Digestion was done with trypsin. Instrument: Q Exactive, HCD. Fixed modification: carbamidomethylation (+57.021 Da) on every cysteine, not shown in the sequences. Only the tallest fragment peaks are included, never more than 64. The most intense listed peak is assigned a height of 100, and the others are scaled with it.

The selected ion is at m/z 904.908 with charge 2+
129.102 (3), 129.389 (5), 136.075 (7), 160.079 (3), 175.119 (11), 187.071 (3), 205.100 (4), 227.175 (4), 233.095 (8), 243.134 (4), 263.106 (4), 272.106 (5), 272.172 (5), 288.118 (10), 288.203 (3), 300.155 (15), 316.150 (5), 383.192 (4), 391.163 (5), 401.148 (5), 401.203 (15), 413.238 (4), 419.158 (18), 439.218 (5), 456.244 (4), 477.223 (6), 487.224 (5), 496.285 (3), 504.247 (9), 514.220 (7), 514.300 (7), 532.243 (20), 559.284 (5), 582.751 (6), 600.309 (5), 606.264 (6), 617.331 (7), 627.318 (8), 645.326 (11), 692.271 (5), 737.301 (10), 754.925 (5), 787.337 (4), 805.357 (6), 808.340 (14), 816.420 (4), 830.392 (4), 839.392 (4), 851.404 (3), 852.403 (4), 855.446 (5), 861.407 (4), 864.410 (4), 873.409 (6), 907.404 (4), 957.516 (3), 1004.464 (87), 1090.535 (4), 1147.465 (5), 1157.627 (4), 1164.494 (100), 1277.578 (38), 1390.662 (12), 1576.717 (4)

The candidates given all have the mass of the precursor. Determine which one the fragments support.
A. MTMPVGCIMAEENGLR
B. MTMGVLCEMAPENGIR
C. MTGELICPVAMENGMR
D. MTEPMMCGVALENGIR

The answer is C, MTGELICPVAMENGMR. Matching the b and y ions to the spectrum gives 5 for A, 5 for B, 18 for C and 5 for D.

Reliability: near certain
Fragment annotation: y1 at 175.12, y4 at 477.22, y5 at 606.26, y6 at 737.30, y7 at 808.34, y8 at 907.40, y9 at 1004.46, y10 at 1164.49, y10++ at 582.75, y11 at 1277.58, y12 at 1390.66, y14 at 1576.72, y15++ at 839.39, b2 at 233.10, b4 at 419.16, b5 at 532.24, b6 at 645.33, b7 at 805.36, y10-NH3 at 1147.47, y15-H2O++ at 830.39, b3-H2O at 272.11, b4-H2O at 401.15, b6-H2O at 627.32, a2 at 205.10, a4 at 391.16, a5 at 504.25, a6 at 617.33, internal GE at 187.07, internal LI at 227.18, internal EL at 243.13, internal TGE at 288.12, internal GEL at 300.16, internal TGEL at 401.20, internal GELI at 413.24